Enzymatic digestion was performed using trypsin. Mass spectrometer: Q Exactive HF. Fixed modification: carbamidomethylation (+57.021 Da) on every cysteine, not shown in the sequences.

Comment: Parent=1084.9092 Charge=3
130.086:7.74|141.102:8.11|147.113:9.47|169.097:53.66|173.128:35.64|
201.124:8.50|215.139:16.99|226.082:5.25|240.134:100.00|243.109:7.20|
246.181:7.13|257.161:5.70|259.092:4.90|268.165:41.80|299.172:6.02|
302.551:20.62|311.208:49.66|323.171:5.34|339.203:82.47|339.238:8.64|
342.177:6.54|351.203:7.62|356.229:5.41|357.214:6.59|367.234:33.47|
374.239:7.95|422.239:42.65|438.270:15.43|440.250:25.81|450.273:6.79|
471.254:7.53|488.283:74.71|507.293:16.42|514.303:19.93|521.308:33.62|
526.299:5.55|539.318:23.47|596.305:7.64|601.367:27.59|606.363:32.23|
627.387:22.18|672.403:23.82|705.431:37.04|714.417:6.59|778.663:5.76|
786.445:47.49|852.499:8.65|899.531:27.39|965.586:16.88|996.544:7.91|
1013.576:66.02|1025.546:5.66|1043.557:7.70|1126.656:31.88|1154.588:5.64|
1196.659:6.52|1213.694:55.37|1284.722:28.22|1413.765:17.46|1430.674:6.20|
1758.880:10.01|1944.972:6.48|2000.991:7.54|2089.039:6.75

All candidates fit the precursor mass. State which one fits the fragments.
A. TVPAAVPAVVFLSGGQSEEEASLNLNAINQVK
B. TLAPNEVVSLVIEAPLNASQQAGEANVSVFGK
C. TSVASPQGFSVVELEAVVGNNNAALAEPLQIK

A; TVPAAVPAVVFLSGGQSEEEASLNLNAINQVK.

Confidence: 99%
Interpreted peaks:
y1-NH3: 130.086
int(PA-CO): 141.102
y1: 147.113
int(PA): 169.097
a2: 173.128
b2: 201.124
int(PAA): 240.134
int(NQ): 243.109
y2: 246.181
int(EE): 259.092
int(VPA): 268.165
int(LNA): 299.172
int(VPAA): 339.203
int(NLN): 342.177
b4-H2O: 351.203
y3-H2O: 356.229
y3-NH3: 357.214
int(VPAV): 367.234
y3: 374.239
b5-H2O: 422.239
b5: 440.250
y8++: 450.273
y4-NH3: 471.254
y4: 488.283
y9++: 507.293
int(PAVVF): 514.303
b6-H2O: 521.308
b6: 539.318
y5: 601.367
int(PAVVFL): 627.387
y6: 672.403
y7: 786.445
y8: 899.531
y9-NH3: 996.544
y9: 1013.576
y10: 1126.656
y11-NH3: 1196.659
y11: 1213.694
y12: 1284.722
y13: 1413.765
y16: 1758.880
y19: 2000.991